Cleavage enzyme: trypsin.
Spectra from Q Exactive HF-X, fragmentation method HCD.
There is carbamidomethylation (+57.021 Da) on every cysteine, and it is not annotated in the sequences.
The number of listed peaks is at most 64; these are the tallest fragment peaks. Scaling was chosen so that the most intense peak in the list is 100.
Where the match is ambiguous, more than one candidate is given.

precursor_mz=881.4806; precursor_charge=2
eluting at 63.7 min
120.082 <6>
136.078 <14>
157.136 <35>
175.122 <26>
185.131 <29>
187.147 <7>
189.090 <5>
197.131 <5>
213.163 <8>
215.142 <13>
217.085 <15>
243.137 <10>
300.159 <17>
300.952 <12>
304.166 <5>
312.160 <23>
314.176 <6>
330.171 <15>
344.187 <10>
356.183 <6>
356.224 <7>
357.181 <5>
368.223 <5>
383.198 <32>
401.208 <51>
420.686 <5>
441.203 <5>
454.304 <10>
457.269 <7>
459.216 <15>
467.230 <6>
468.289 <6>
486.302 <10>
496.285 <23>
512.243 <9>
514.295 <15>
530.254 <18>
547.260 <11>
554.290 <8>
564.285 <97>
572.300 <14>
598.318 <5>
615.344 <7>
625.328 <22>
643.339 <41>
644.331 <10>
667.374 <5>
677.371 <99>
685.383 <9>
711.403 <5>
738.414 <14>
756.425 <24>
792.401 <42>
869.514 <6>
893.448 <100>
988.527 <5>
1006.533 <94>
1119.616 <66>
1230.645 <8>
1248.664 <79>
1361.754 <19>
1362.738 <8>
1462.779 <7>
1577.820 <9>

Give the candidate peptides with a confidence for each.
AIDTLELLTDLPYER (0.99)

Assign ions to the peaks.
136.078	imm Y
157.136	a2+
175.122	y1+
185.131	b2+
187.147	int TL-CO
189.090	int DT-CO
197.131	int TL-H2O
215.142	int TL
217.085	int DT
243.137	int LE
300.159	b3+
304.166	y2+
312.160	int IDT-H2O
330.171	int IDT
344.187	int TLE
356.224	int LEL
383.198	b4-H2O+
401.208	b4+
457.269	int TLEL
459.216	int DTLE
467.230	y3+
486.302	a5+
496.285	b5-H2O+
514.295	b5+
547.260	y4-NH3+
564.285	y4+
615.344	a6+
625.328	b6-H2O+
643.339	b6+
677.371	y5+
738.414	b7-H2O+
756.425	b7+
792.401	y6+
869.514	b8+
893.448	y7+
988.527	y8-H2O+
1006.533	y8+
1119.616	y9+
1230.645	y10-H2O+
1248.664	y10+
1361.754	y11+
1577.820	y13+

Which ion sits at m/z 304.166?
The identity of the m/z 304.166 peak is y2+: the last 2 residues (ER), charge 1+.